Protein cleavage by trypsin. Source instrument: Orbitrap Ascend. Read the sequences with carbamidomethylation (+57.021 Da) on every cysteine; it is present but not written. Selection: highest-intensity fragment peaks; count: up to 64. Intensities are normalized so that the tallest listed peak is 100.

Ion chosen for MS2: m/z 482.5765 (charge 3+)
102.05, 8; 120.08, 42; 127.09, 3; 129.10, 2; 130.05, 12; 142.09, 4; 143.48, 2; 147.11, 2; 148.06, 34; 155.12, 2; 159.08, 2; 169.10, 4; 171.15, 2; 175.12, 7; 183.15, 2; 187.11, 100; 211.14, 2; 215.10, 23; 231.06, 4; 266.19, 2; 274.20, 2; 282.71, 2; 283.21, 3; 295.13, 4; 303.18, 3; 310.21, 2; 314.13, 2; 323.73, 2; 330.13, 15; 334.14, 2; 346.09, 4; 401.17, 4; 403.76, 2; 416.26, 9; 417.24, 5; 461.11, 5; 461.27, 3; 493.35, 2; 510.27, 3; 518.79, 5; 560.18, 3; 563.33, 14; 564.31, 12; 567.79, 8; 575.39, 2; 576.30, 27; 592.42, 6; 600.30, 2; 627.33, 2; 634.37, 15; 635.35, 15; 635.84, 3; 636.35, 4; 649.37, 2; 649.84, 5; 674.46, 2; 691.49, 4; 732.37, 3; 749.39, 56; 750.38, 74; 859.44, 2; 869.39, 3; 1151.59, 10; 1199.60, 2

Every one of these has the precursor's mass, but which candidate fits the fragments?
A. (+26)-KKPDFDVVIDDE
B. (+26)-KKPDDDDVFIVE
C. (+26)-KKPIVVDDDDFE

C ((+26)-KKPIVVDDDDFE).

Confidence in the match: very likely, 90%
Interpreted peaks: 102.05 Imm-E; 120.08 Imm-F; 130.05 y1-H2O; 148.06 y1; 155.12 b1; 266.19 b2-NH3; 283.21 b2; 295.13 y2; 310.21 int. PIV; 330.13 int. VDD; 346.09 int. DDD; 403.76 b7++; 461.11 int. DDDD; 461.27 b8++; 493.35 b4; 510.27 b9-NH3++; 518.79 b9++; 567.79 b10-NH3++; 575.39 b5-NH3; 576.30 b10++; 592.42 b5; 649.84 b11++; 674.46 b6-NH3; 691.49 b6; 1151.59 b10